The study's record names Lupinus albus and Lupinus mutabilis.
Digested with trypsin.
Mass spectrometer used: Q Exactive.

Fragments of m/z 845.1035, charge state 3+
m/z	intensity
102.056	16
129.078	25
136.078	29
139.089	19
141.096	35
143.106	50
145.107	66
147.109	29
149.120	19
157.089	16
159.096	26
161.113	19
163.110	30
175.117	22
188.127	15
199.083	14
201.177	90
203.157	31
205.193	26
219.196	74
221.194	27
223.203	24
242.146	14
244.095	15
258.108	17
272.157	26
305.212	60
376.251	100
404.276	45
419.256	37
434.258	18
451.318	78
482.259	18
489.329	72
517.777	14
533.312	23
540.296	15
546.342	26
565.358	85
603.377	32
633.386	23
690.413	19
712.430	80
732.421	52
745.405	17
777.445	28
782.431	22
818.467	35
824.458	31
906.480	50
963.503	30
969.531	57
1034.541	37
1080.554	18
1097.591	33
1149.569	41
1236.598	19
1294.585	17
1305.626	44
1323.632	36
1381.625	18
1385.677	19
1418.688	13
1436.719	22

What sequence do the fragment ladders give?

Precursor m/z = 845.1035, charge = 3+, neutral mass = 2532.289 Da.

Stepping through the y ions from the C-terminus, beginning from water plus a proton (19.018):
y1 451.318: +432.300 = K(+304.21)
y2 565.358: +114.040 = N
y3 712.430: +147.072 = F
y5 969.531: +257.101 = a gap that may be A + W, or E + Q (this step gives no order)
y6 1097.591: +128.060 = Q
Difference between MH+ and the last y ion: 1435.70 = a gap (residues unknown)

b series | from N-terminus | start H+ (1.007):
b1 376.251: +375.244 = A with the terminal +304.21
b2 489.329: +113.078 = L/I
b4 633.386: +144.057 = a gap that may be G + S (this step gives no order)
b5 690.413: +57.027 = G
b6 777.445: +87.032 = S
b7 906.480: +129.035 = E
b8 963.503: +57.023 = G
b9 1034.541: +71.038 = A
b10 1149.569: +115.028 = D
b11 1236.598: +87.029 = S
b12 1323.632: +87.034 = S
b13 1436.719: +113.087 = L/I

Result: (+304.21)-AL<gap 144.057>GSEGADSSLQ<gap 257.101>FNK(+304.21), incomplete where a mass is shown. I and L are not distinguished.

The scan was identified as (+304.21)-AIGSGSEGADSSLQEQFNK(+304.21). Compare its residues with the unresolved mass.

- GS: calculated 144.053, observed 144.057
- EQ: calculated 257.101, observed 257.101
Peptide mass: 2532.292 Da (calculated).

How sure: almost certain
Annotated peaks: 102.056 Imm-E | 258.108 QE internal | 305.212 cleaved tag | 376.251 b_1 | 451.318 y_1 | 489.329 b_2 | 540.296 y_6-H2O++ | 565.358 y_2 | 633.386 b_4 | 690.413 b_5 | 712.430 y_3 | 777.445 b_6 | 906.480 b_7 | 963.503 b_8 | 969.531 y_5 | 1034.541 b_9 | 1080.554 y_6-NH3 | 1097.591 y_6 | 1149.569 b_10 | 1236.598 b_11 | 1305.626 b_12-H2O | 1323.632 b_12 | 1436.719 b_13